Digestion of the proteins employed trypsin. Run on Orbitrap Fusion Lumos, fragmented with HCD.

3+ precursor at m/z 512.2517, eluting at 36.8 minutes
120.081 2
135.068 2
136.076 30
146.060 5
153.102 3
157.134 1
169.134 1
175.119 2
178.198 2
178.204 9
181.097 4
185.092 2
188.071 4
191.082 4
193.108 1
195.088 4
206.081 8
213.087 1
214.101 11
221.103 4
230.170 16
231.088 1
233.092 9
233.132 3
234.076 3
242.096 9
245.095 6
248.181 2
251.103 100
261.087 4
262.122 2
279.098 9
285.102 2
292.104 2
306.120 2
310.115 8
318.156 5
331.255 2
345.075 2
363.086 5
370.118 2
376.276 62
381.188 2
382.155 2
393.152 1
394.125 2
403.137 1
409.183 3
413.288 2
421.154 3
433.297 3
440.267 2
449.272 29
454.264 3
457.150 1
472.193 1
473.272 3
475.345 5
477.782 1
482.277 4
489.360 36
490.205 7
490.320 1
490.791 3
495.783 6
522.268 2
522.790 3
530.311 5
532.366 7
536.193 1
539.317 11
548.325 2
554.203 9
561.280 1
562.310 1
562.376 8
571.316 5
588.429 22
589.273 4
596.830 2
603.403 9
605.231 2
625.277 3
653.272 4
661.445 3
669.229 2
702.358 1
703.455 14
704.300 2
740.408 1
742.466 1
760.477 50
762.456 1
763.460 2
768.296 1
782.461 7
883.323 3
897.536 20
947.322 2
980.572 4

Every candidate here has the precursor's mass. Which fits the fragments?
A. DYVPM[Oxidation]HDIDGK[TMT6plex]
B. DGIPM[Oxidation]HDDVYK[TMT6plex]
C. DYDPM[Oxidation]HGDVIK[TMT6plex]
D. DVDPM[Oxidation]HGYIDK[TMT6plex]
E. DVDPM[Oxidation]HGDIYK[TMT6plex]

Choose C, DYDPM[Oxidation]HGDVIK[TMT6plex]. Ion matches (b and y): 4 for A, 1 for B, 12 for C, 2 for D and 3 for E.

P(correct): 98%
Peak identities:
* 136.076 = imm(Y)
* 185.092 = int DP-28
* 195.088 = int HG
* 213.087 = int DP
* 230.170 = whole tag
* 245.095 = int PM[Oxidation]
* 251.103 = a2
* 261.087 = b2-18
* 279.098 = b2
* 285.102 = int M[Oxidation]H
* 310.115 = int HGD
* 376.276 = y1
* 382.155 = int PM[Oxidation]H
* 394.125 = b3
* 409.183 = int HGDV
* 440.267 = y6-18^2
* 449.272 = y6^2
* 457.150 = int M[Oxidation]HGD
* 489.360 = y2
* 490.791 = y7-64^2
* 522.790 = y7^2
* 539.317 = y8-64^2
* 554.203 = int PM[Oxidation]HGD
* 562.310 = y8-18^2
* 571.316 = y8^2
* 588.429 = y3
* 653.272 = int PM[Oxidation]HGDV
* 703.455 = y4
* 742.466 = y5-18
* 760.477 = y5
* 768.296 = b7-64
* 883.323 = b8-64
* 897.536 = y6
* 947.322 = b8
* 980.572 = y7-64